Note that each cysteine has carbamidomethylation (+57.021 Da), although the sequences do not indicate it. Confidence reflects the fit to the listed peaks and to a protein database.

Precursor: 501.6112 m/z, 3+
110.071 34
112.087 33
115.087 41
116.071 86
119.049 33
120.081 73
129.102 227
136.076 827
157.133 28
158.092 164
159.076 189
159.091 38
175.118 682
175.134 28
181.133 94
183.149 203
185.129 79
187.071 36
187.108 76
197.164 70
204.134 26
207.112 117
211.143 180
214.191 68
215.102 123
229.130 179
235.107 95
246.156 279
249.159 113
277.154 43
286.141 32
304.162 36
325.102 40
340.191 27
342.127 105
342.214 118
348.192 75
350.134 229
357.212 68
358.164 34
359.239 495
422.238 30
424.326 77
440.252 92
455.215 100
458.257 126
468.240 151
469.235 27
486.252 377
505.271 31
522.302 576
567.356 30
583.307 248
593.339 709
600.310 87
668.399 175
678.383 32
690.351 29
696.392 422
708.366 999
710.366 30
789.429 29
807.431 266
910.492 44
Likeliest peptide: KIDEPLVDAYLAR (confidence 0.99)
PTMs: none; Elemental formula: C68H111N17O21; Monoisotopic mass: 1501.8140 Da; Mass error: -1.5 ppm; Share of listed intensity explained: 88%; Stretches of unproven order: K1-D3
Explained peaks: 708.366 [y6], 136.076 [imm Y], 593.339 [y5], 175.118 [y1], 522.302 [y4], 359.239 [y3], 696.392 [b6], 486.252 [b4], 246.156 [y2], 807.431 [y7], 583.307 [b5], 350.134 [int. DAY], 183.149 [int. PL-CO], 159.076 [int. DA-CO], 211.143 [int. PL], 229.130 [y2-NH3], 668.399 [a6], 158.092 [y1-NH3], 468.240 [b4-H2O], 458.257 [a4], 215.102 [int. VD], 342.214 [y3-NH3], 207.112 [int. AY-CO], 249.159 [int. YL-CO], 342.127 [int. DEP], 455.215 [int. IDEP], 235.107 [int. AY], 185.129 [int. LA], 187.108 [int. VD-CO], 348.192 [int. AYL], 214.191 [a2], 357.212 [b3], 910.492 [b8], 277.154 [int. YL], 187.071 [int. DA], 112.087 [imm R-NH3], 286.141 [int. VDA], 678.383 [b6-H2O], 505.271 [y4-NH3], 690.351 [y6-H2O], 789.429 [y7-H2O], 157.133 [int. LA-CO]

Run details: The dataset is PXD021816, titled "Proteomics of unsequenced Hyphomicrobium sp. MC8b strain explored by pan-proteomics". The biological material was derived from Hyphomicrobium sp. MC8b. Experimental condition: strain: MC8b; material: cells; medium: mineral minimal medium; time: exponential phase; genome: PRJEB40967. Enzyme used for proteolysis: trypsin. Acquisition was done on Q Exactive HF.